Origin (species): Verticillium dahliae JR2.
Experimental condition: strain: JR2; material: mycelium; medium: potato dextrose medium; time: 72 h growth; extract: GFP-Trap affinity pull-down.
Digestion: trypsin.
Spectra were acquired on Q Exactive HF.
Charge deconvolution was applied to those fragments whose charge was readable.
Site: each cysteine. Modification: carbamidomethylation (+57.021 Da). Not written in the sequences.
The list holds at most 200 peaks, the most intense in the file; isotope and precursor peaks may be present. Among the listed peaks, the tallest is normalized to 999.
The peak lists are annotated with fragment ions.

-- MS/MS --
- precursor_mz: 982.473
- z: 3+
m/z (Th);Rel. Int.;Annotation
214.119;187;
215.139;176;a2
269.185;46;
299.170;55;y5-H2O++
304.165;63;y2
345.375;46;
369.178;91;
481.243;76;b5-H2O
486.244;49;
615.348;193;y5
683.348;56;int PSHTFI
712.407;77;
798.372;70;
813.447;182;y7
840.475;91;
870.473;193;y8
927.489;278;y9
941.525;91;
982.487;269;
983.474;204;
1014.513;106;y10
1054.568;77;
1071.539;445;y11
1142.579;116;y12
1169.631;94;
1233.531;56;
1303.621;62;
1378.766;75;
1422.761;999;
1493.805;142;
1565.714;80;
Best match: EIGQASLPSHTFIDFCAGSGGPTPTIER (fairly confident)
Share of listed intensity explained: 41% | Bond coverage: 8 of 27 | Measured neutral mass: 2944.397 Da | Order not shown by the fragments: E1-C16, P22-T23, P24-I26, E27-R28